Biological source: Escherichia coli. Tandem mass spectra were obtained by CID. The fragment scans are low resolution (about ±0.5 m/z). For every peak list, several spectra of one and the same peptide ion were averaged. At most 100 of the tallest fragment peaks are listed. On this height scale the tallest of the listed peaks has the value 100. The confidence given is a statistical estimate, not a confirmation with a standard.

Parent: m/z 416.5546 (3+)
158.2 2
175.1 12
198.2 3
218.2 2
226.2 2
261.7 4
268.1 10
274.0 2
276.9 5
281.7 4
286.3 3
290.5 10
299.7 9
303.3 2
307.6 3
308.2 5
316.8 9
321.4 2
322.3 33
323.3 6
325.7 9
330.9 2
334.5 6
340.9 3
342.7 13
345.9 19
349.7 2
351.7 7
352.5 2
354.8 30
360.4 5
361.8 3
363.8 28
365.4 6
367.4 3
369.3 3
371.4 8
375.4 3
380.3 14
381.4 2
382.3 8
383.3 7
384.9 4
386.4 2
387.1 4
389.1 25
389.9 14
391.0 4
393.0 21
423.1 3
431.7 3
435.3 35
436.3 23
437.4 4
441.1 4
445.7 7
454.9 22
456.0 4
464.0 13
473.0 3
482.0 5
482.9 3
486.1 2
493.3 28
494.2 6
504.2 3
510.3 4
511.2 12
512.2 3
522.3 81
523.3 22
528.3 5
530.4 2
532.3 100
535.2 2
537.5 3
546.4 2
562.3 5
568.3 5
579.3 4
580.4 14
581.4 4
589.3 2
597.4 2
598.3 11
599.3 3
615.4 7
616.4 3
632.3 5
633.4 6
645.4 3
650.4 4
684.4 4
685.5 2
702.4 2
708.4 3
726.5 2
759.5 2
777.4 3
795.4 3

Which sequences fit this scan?
ERPAGSQSLFR
Probability: 99%

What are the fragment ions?
m/z 522.3: y4
m/z 435.3: y3
m/z 322.3: y2
m/z 354.8: b7-H2O++
m/z 493.3: b5-H2O
m/z 363.8: b7++
m/z 523.3: y4 M+1
m/z 454.9: b9-H2O++
m/z 464.0: b9++
m/z 511.2: b5
m/z 175.1: y1
m/z 598.3: b6
m/z 268.1: b2-H2O
m/z 325.7: y5++
m/z 316.8: y5-H2O++
m/z 299.7: b6++
m/z 650.4: y5
m/z 512.2: b5 M+1
m/z 599.3: b6 M+1

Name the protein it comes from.
DNA-binding transcriptional repressor YiaJ (yiaJ, P37671), residues 18 to 28.

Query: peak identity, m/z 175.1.
The peak at m/z 175.1 is the ion y1, which here means the last residue (R), charge 1+.